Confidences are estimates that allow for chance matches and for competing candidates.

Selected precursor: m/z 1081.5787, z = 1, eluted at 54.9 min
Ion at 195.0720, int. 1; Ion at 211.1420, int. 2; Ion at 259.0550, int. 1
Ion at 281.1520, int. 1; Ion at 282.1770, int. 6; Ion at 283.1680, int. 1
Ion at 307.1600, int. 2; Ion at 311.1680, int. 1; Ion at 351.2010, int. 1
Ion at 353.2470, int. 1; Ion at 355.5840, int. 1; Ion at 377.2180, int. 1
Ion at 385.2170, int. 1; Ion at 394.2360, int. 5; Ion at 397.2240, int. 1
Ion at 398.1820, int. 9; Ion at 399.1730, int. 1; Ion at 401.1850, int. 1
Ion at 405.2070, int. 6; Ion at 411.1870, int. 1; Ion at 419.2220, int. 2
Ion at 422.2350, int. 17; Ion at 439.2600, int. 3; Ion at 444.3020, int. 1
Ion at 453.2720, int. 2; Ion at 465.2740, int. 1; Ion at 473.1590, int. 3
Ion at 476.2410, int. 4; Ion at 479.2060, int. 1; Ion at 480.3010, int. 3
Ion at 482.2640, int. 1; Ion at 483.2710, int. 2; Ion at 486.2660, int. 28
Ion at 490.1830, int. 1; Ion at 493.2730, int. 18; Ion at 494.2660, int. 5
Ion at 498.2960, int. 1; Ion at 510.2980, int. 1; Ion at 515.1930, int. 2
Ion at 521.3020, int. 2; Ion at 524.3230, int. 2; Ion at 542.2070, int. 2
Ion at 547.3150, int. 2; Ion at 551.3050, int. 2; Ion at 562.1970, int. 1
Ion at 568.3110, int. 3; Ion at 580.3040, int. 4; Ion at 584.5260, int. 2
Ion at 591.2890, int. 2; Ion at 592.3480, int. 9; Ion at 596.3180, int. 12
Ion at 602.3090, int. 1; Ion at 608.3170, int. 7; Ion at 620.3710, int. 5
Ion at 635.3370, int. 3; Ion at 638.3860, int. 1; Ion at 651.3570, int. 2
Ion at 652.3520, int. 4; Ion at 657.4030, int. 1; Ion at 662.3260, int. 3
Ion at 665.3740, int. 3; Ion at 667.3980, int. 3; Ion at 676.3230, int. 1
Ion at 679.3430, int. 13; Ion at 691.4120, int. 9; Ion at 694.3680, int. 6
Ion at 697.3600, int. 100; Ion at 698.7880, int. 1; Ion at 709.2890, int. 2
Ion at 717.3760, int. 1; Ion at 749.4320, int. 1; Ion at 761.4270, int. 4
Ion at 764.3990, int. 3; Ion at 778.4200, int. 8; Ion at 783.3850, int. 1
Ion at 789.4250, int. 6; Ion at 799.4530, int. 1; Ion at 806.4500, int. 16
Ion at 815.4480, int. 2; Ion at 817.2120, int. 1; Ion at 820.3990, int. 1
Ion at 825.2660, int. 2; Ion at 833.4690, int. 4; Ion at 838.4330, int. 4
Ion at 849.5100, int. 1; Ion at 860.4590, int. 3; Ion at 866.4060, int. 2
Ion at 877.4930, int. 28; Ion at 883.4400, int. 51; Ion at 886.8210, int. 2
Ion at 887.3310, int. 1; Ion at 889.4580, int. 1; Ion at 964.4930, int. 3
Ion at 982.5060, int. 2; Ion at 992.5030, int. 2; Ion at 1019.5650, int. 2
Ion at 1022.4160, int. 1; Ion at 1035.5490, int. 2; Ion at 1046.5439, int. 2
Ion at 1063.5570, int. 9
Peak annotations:
486.2660 → y(4)
697.3600 → y(6)
883.4400 → y(7)
982.5060 → y(8)
385.2170 → b(3)
596.3180 → b(5)
806.4500 → b(7)
877.4930 → b(8)
866.4060 → y(7)-NH3
789.4250 → b(7)-NH3
860.4590 → b(8)-NH3
568.3110 → a(5)
1063.5570 → p-H2O
211.1420 → internal PL
282.1770 → internal PLA
398.1820 → internal WPN
422.2350 → internal PNPL
493.2730 → internal PNPLA
ID: VVWPNPLAW
Probability correct: 0.99
Elemental formula: C55H76N12O11; Share of listed intensity explained: 60%; Protein match: Melanoma-associated antigen D1 (MAGED1, Q9Y5V3); Measured neutral mass: 1080.571 Da; Order taken from the database: P4-N5, P6-L7

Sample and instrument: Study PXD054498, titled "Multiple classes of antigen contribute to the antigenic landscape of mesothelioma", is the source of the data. Sample source (organism): Homo sapiens. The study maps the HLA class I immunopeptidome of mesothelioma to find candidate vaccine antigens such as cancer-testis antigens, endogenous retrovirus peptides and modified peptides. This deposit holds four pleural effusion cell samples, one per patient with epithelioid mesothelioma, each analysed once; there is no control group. Sample conditions: material: pleural effusion cells; clinical group: epithelioid malignant pleural mesothelioma; extract: HLA class I peptides (W6/32 immunoprecipitation). Digestion protocol: none (no protease). The spectra were recorded on Bruker Daltonics timsTOF series.